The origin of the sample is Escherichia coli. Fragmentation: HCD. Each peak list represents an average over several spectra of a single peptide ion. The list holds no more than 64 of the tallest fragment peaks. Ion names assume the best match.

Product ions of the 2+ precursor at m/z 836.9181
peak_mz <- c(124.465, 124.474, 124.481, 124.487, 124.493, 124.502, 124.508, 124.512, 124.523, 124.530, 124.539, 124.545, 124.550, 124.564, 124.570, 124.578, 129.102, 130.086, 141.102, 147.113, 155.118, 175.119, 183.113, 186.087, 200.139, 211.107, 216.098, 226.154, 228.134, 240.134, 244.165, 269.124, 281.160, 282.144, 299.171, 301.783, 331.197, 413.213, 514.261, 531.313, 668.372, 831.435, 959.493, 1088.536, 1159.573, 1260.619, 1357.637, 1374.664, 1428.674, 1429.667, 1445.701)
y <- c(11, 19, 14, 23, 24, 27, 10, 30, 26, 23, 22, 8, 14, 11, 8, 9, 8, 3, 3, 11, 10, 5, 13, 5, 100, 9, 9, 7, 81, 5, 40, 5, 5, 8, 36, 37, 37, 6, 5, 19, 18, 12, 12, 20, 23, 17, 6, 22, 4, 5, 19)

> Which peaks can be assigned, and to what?
147.11 = y1; 244.17 = y2; 331.20 = y3; 531.31 = y5; 668.37 = y6; 831.44 = y7; 959.49 = y8; 1088.54 = y9; 1159.57 = y10; 1260.62 = y11; 1374.66 = y12; 1445.70 = y13; 228.13 = b2; 299.17 = b3; 413.21 = b4; 514.26 = b5; 1429.67 = b13; 129.10 = y1-H2O; 130.09 = y1-NH3; 226.15 = y2-H2O; 1357.64 = y12-NH3; 1428.67 = y13-NH3; 211.11 = b2-NH3; 281.16 = b3-H2O; 282.14 = b3-NH3; 200.14 = a2; 186.09 = int(AN); 216.10 = int(NT)

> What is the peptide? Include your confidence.
#1 NLANTAEQYHSISPK (very high)

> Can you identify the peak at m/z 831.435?
The peak at m/z 831.435 is y7: the last 7 residues (YHSISPK), charge 1+.

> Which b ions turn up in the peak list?
b2, b3, b4, b5 and b13.

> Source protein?
Phosphoenolpyruvate carboxylase (ppc, P00864), residues 80 to 94.